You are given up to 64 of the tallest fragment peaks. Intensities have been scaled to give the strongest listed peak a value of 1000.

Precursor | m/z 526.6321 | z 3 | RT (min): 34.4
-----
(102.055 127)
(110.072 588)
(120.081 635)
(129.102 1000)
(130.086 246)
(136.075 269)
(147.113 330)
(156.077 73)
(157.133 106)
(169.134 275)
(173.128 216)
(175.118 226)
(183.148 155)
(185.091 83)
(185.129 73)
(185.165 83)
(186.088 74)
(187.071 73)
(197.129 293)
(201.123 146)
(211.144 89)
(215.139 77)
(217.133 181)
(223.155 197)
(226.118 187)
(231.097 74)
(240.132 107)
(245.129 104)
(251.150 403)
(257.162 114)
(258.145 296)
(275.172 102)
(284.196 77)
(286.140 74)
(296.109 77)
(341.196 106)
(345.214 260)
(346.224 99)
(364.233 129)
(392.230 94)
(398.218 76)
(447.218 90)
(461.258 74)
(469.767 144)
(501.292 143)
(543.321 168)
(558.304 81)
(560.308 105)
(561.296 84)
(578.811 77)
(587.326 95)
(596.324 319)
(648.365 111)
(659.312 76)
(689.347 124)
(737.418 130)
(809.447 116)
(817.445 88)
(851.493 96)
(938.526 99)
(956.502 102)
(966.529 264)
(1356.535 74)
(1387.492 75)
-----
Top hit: HLIHFLKEIGDQK
Conf.: 0.99
Mods: none
Chemical formula: C73H116N20O19
Mass error: +1.2 ppm
Explained intensity: 47%
Precursor neutral mass: 1576.874 Da
Fragment assignments:
mz,ion
102.055,imm. E
110.072,imm. H
120.081,imm. F
129.102,y1-H2O+
130.086,y1-NH3+
147.113,y1+
223.155,a2+
251.150,b2+
257.162,y2-H2O+
258.145,y2-NH3+
275.172,y2+
286.140,internal IGD
346.224,b3-H2O+
364.233,b3+
398.218,internal IHF
447.218,y4+
501.292,b4+
560.308,y5+
648.365,b5+
689.347,y6+
817.445,y7+

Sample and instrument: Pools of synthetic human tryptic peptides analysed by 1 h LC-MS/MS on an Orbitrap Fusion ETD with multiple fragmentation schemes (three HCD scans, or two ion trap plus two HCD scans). The sample: run type: standard. These are HCD spectra. The sample consists of synthetic peptides.